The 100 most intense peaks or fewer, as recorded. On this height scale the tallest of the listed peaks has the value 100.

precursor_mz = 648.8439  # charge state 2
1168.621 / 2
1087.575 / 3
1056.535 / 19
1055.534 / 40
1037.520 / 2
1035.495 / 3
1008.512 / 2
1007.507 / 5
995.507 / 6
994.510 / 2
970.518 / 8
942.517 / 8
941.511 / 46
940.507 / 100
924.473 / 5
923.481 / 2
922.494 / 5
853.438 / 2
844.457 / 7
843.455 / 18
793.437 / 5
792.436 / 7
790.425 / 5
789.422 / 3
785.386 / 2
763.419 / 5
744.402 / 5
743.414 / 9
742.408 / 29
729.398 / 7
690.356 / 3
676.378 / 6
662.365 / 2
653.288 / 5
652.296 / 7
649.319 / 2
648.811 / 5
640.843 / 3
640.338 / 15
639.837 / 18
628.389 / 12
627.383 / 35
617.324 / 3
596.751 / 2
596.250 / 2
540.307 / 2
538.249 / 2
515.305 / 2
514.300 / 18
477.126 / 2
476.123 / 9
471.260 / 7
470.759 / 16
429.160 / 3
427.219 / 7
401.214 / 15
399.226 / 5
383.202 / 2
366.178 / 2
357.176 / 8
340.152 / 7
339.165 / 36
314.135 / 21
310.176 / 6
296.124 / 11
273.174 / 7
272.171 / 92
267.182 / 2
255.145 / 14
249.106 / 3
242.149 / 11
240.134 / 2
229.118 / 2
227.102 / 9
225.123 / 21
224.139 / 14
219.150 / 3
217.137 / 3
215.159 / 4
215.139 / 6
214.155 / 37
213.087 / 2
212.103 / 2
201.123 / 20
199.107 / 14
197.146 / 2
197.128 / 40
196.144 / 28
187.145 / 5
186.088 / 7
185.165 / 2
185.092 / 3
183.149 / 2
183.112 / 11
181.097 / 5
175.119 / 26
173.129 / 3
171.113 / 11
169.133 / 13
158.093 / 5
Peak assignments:
y1 +R 175.119
y2 +P 272.171
y3 +E 401.214
y4 +I 514.300
y5 +L 627.383
y6 +D 742.408
y7 +T 843.455
y8 +P 940.507
y8++ 470.759
y9 +D 1055.534
y10 +L 1168.621
b2 +QL 242.149
b3 +D 357.176
y1-NH3 158.093
y2-NH3 255.145
y3-H2O 383.202
y8-H2O 922.494
y8-NH3 923.481
y9-H2O 1037.520
b2-H2O 224.139
b2-NH3 225.123
b3-H2O 339.165
b3-NH3 340.152
b5-NH3 538.249
b6-H2O 652.296
b9-H2O 1007.507
a2 214.155
prec-H2O++ 639.837
internal-PT-CO 171.113
internal-PT-H2O 181.097
internal-DP-CO 185.092
internal-PT 199.107
internal-LD-CO 201.123
internal-DP 213.087
internal-EP 227.102
internal-LD 229.118
internal-DPT-H2O 296.124
internal-DPT 314.135
internal-LDPT 427.219
internal-DPTD 429.160
a2 M+1 215.159
y2 M+1 273.174
y8++ M+1 471.260
y4 M+1 515.305
y5 M+1 628.389
prec-H2O++ M+1 640.338
prec-H2O++ M+2 640.843
y6 M+1 743.414
y7 M+1 844.457
y8 M+1 941.511
y8 M+2 942.517
b9-H2O M+1 1008.512
y9 M+1 1056.535
Proposed peptide: QLDPTDLIEPR [99%]
Modified residues: none
Chemical formula: C56H93N15O20
Bond coverage: 10 of 10
Taxon: Ruegeria pomeroyi

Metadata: Organisms in this study: Alteromonas macleodii and Ruegeria pomeroyi DSS-3. Conditions of this sample: strain: DSS-3; material: cells; medium: acetate. Digest: trypsin. The experiment used Orbitrap Fusion as its mass spectrometer.